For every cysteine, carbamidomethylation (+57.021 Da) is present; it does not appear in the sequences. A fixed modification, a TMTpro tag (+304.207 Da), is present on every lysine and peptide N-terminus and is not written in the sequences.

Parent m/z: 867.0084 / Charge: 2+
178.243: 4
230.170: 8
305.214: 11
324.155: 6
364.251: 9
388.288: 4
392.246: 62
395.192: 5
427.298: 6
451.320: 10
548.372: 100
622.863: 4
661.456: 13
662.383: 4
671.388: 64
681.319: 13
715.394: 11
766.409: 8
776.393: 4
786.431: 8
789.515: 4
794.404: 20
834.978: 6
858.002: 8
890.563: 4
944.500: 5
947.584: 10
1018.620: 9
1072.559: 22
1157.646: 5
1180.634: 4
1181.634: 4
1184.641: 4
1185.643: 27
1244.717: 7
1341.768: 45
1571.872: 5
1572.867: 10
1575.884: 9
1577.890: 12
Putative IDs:
1. SPPEAGTQLPK (99%)
PTMs: only the fixed ones
Formula: C65[13C]14H131N15[15N]4O23
Monoisotopic mass: 1732.0016 Da
Matched intensity: 79%
Cleavages seen: 9 of 10
Order not shown by the fragments: P3-E4
Ions assigned: 305.214 = cleaved tag | 324.155 = internal PPE | 364.251 = a1 | 392.246 = b1 | 395.192 = internal PPEA | 451.320 = y1 | 548.372 = y2 | 622.863 = y9 2+ | 661.456 = y3 | 662.383 = y10-H2O 2+ | 671.388 = y10 2+ | 715.394 = b4 | 786.431 = b5 | 789.515 = y4 | 858.002 = parent-H2O 2+ | 890.563 = y5 | 944.500 = b7 | 947.584 = y6 | 1018.620 = y7 | 1072.559 = b8 | 1157.646 = a9 | 1185.643 = b9 | 1244.717 = y9 | 1341.768 = y10

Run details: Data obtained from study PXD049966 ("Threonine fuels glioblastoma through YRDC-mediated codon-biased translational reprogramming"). The sample originates from Homo sapiens. Recorded for this sample: strain: GSC456; material: glioblastoma stem cells; health: glioblastoma; fraction: 04. The peptides result from digestion with trypsin. How were the spectra acquired? On Orbitrap Fusion Lumos, using HCD.